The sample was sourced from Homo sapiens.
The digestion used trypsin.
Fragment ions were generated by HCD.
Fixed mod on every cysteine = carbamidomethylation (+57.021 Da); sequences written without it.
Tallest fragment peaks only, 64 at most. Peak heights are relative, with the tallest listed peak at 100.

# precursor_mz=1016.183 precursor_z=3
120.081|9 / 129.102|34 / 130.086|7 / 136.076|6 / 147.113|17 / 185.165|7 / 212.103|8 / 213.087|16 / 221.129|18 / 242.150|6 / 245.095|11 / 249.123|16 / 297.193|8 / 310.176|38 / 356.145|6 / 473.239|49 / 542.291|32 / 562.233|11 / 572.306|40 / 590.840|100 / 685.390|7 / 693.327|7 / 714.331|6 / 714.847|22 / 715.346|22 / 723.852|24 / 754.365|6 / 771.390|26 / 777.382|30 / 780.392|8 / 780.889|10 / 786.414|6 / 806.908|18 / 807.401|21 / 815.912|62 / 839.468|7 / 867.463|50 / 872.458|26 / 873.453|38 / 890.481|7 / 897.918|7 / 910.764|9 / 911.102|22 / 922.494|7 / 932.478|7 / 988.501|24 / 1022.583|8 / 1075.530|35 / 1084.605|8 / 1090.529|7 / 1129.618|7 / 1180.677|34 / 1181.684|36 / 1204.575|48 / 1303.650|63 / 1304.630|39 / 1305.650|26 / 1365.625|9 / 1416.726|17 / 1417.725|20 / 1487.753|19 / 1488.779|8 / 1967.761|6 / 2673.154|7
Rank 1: KLQGDPDLPM(ox)SFTLAIVESDSTIVYYK, 0.99
From protein: tRNA-splicing endonuclease subunit Sen15 (TSEN15, Q8WW01)
Observed mass: 3045.527 Da
Order not shown by the fragments: K1-D5, P6-D7, P9-T13, D20-T22
Explained peaks: 147.113 is y1; 310.176 is y2; 473.239 is y3; 572.306 is y4; 685.390 is y5; 988.501 is y8; 1075.530 is y9; 1204.575 is y10; 1303.650 is y11; 1416.726 is y12; 1487.753 is y13; 1090.529 is y19++; 542.291 is b5; 754.365 is b7; 867.463 is b8; 723.852 is b13++; 780.392 is b14++; 815.912 is b15++; 872.458 is b16++; 129.102 is y1-H2O; 130.086 is y1-NH3; 714.847 is b13-H2O++; 715.346 is b13-NH3++; 771.390 is b14-H2O++; 806.908 is b15-H2O++; 807.401 is b15-NH3++; 213.087 is int. DP; 221.129 is int. FT-CO; 242.150 is int. LQ; 245.095 is int. PM(ox); 249.123 is int. FT; 693.327 is int. PM(ox)SFTL; 120.081 is immonium F; 136.076 is immonium Y; 780.889 is b14++ isotope; 1417.725 is y12 isotope